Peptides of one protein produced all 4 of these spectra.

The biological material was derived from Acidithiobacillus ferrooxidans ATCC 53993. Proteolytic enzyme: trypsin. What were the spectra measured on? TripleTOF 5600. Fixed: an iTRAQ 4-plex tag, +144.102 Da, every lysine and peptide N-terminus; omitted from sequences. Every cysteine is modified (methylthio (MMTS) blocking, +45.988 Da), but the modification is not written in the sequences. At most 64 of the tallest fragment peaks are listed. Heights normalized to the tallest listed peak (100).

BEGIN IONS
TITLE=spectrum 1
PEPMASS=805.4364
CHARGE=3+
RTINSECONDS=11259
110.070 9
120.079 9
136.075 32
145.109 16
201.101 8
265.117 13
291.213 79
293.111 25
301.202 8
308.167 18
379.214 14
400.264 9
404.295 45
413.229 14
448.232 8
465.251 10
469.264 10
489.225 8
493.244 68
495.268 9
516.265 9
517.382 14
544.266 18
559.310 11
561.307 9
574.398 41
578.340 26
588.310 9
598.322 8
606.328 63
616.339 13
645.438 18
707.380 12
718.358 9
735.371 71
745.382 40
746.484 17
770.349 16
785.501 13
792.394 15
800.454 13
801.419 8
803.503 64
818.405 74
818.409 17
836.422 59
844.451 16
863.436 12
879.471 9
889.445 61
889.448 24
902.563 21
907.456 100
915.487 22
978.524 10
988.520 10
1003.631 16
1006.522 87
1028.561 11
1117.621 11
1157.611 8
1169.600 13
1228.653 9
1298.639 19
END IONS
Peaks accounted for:
907.46 → b7
1006.52 → b8
291.21 → y1
735.37 → b5
493.24 → b3
803.50 → y7
606.33 → b4
836.42 → b6
404.30 → y2
574.40 → y4
136.08 → imm(Y)
578.34 → a4
293.11 → internal YE
889.45 → b7-H2O
902.56 → y8
1298.64 → b10
308.17 → b1
645.44 → y5
818.41 → b6-H2O
746.48 → y6
1003.63 → y9
145.11 → whole tag
379.21 → b2
517.38 → y3
265.12 → internal YE-CO
785.50 → y7-H2O
1169.60 → b9
707.38 → a5
978.52 → a8
465.25 → a3
988.52 → b8-H2O
718.36 → b5-NH3
588.31 → b4-H2O
Best hit: YANLETAVYELTVGTAGLIK
Match probability: 99%

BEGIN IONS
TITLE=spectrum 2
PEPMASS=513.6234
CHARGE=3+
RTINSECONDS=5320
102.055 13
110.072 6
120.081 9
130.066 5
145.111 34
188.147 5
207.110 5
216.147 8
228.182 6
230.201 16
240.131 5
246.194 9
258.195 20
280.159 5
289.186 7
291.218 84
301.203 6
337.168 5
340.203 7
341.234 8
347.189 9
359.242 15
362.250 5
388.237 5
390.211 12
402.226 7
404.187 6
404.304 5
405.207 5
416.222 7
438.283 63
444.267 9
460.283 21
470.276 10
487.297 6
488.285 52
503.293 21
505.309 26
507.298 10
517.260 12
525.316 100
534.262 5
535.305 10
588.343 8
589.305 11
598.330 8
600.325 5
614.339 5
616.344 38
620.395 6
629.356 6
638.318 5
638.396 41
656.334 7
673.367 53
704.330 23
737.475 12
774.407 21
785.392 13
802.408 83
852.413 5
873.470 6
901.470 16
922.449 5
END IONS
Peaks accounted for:
525.32 → y3
291.22 → y1
802.41 → b6
438.28 → y2
673.37 → b5
488.29 → b3
638.40 → y4
616.34 → b4
145.11 → whole tag
460.28 → a3
258.20 → b1
901.47 → b7
230.20 → a1
359.24 → b2
102.06 → imm(E)
785.39 → b6-NH3
737.48 → y5
507.30 → y3-H2O
470.28 → b3-H2O
120.08 → imm(F)
598.33 → b4-H2O
341.23 → b2-H2O
656.33 → b5-NH3
620.40 → y4-H2O
Best hit: ITEQGEVLSFK
Match probability: 99%

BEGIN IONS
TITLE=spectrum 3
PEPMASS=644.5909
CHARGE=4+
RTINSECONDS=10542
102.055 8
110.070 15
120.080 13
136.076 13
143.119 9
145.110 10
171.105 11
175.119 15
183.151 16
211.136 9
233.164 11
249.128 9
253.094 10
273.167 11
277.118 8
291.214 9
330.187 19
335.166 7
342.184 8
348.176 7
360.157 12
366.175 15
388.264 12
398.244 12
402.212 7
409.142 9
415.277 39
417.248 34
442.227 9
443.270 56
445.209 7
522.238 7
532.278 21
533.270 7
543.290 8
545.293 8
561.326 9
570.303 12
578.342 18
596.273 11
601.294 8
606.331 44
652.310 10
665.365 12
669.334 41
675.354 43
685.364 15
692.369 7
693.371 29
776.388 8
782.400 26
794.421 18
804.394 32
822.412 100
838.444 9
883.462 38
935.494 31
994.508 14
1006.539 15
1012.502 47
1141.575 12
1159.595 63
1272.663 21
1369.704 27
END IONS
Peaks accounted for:
822.41 → b6
1159.60 → y9
443.27 → b3
1012.50 → y8
606.33 → b4
675.35 → b5-H2O
669.33 → y5
415.28 → a3
883.46 → y7
417.25 → y3
804.39 → b6-H2O
935.49 → b7
693.37 → b5
1369.70 → y11
782.40 → y6
532.28 → y4
1272.66 → y10
330.19 → b2
578.34 → a4
366.18 → internal IHD
175.12 → y1
110.07 → imm(H)
685.36 → y11++
1006.54 → b8
994.51 → y8-H2O
136.08 → imm(Y)
120.08 → imm(F)
1141.58 → y9-H2O
273.17 → b1
253.09 → internal HD
652.31 → y5-NH3
145.11 → whole tag
442.23 → y7++
277.12 → internal FE
102.06 → imm(E)
335.17 → y5++
Best hit: QGLYSEIAVTPLFETIHDLER
Match probability: 99%

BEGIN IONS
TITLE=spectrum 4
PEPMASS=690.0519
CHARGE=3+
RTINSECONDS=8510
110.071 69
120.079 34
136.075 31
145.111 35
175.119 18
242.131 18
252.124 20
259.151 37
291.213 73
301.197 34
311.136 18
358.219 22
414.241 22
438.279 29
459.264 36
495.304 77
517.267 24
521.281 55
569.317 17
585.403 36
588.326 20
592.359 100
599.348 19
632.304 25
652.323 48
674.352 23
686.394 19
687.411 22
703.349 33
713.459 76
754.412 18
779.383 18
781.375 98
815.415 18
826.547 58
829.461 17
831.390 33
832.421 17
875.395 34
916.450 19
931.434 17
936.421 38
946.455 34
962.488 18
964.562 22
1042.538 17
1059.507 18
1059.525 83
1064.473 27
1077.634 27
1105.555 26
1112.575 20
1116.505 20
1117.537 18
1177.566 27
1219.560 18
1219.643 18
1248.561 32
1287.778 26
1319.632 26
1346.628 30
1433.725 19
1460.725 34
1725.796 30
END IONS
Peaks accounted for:
781.38 → b5
713.46 → y6
110.07 → imm(H)
826.55 → y7
521.28 → b3
652.32 → b4
259.15 → b1
585.40 → y5
136.08 → imm(Y)
1077.63 → y9
1287.78 → y11
1105.56 → b8
358.22 → b2
175.12 → y1
Best hit: NVYMEPLNHIQLALLR
Match probability: 99%

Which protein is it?
Phosphoenolpyruvate carboxylase (ppc, A0A2W1K3S2).

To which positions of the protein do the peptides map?
QGLYSEIAVTPLFETIHDLER (530-550), ITEQGEVLSFK (650-660), YANLETAVYELTVGTAGLIK (661-680), NVYMEPLNHIQLALLR (880-895).

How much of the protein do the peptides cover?
The peptides cover 68 of the 929 residues, i.e. 7%.